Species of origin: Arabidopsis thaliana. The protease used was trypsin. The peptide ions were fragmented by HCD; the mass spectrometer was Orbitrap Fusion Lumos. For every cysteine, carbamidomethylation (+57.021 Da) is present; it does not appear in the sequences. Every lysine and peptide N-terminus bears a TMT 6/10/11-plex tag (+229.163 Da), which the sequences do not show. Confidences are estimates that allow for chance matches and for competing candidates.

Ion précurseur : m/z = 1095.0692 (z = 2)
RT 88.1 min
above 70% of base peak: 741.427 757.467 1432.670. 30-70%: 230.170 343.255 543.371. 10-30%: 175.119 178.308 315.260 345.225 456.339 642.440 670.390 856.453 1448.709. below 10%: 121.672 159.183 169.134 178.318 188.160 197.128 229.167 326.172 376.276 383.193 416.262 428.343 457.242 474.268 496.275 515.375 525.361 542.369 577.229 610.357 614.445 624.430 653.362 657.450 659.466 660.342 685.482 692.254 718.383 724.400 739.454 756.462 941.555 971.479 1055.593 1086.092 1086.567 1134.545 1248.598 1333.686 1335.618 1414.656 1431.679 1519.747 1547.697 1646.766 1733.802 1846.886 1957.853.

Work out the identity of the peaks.
175.119: y1+ +R
345.225: y3+ +GI
474.268: y4+ +E
670.390: y6+ +PV
741.427: y7+ +A
856.453: y8+ +D
971.479: y9+ +D
1134.545: y10+ +Y
1248.598: y11+ +N
1335.618: y12+ +S
1432.670: y13+ +P
1547.697: y14+ +D
1646.766: y15+ +V
1733.802: y16+ +S
1846.886: y17+ +L
343.255: b1+ +L
456.339: b2+ +L
543.371: b3+ +S
642.440: b4+ +V
757.467: b5+ +D
941.555: b7+ +PS
1055.593: b8+ +N
1333.686: b10+ +YD
1448.709: b11+ +D
1519.747: b12+ +A
457.242: y4-NH3+
653.362: y6-NH3+
724.400: y7-NH3+
1414.656: y13-H2O+
525.361: b3-H2O+
624.430: b4-H2O+
739.454: b5-H2O+
1431.679: b11-NH3+
315.260: a1+
428.343: a2+
515.375: a3+
614.445: a4+
169.134: int PV-CO
197.128: int PV
326.172: int PVE
383.193: int DAPV
496.275: int PVEGI
577.229: int PSNYD
692.254: int PSNYDD
230.170: intact tag

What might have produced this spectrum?
LLSVDPSNYDDAPVEGIR
Estimated confidence: 99%

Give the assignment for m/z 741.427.
The peak at m/z 741.427 is y7+: the last 7 residues (APVEGIR), charge 1+.